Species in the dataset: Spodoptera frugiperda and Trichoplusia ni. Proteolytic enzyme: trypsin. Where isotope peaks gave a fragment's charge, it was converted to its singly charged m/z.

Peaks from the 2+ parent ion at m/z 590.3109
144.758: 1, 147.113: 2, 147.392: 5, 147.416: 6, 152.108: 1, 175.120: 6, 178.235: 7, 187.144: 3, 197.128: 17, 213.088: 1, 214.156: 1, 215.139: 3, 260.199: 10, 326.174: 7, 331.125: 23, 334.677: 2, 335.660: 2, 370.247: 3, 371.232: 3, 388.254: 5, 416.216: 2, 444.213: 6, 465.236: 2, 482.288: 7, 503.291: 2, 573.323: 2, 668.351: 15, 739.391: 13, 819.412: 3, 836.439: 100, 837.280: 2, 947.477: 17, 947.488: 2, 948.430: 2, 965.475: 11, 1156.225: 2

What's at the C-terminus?
Residue: arginine (R).

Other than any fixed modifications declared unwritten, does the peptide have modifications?
No, there is none to report.

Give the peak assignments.
175.120 y(1) | 482.288 y(4) | 668.351 y(6) | 334.677 y(6)^2 | 739.391 y(7) | 836.439 y(8) | 965.475 y(9) | 215.139 b(2) | 819.412 y(8)-17 | 947.477 y(9)-18 | 197.128 b(2)-18 | 326.174 b(3)-18 | 187.144 a(2)

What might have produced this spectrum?
LTEPAGEGHIR - 99%